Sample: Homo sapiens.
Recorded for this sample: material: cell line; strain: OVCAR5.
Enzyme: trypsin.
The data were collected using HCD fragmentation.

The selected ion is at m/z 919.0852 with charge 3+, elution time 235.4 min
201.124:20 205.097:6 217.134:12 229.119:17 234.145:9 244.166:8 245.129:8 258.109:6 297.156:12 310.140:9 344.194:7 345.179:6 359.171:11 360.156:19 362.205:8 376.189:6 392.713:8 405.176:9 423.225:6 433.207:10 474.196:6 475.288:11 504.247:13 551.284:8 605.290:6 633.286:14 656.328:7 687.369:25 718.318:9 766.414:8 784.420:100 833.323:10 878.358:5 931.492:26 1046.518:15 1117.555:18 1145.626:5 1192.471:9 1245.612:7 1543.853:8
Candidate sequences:
  DLFGAEPFDPFNC(+57.02)GAADFPPDIQSK	99%
Modifications: carbamidomethylation on C13
Molecular formula: C125H175N29O40S
Backbone bonds with an ion: 14 of 24
Taxon: Homo sapiens
Precursor neutral mass: 2754.234 Da
Stretches of unproven order: D1-L2, P7-C13, G14-A15, P20-D21, S24-K25
Marked peaks: 201.124: a2 | 205.097: int FG | 217.134: int PF-CO | 229.119: b2 | 234.145: y2 | 245.129: int PF | 258.109: int GAE | 310.140: int PPD | 344.194: y3-H2O | 345.179: y3-NH3 | 359.171: int PFN | 360.156: int PFD | 362.205: y3 | 376.189: b3 | 392.713: y7 2+ | 405.176: int FGAE | 423.225: int PPDI | 433.207: b4 | 474.196: int DPFN | 475.288: y4 | 504.247: b5 | 551.284: int PPDIQ | 605.290: a6 | 633.286: b6 | 687.369: y6 | 718.318: int PFDPFN | 766.414: y7-H2O | 784.420: y7 | 931.492: y8 | 1046.518: y9 | 1117.555: y10 | 1245.612: y12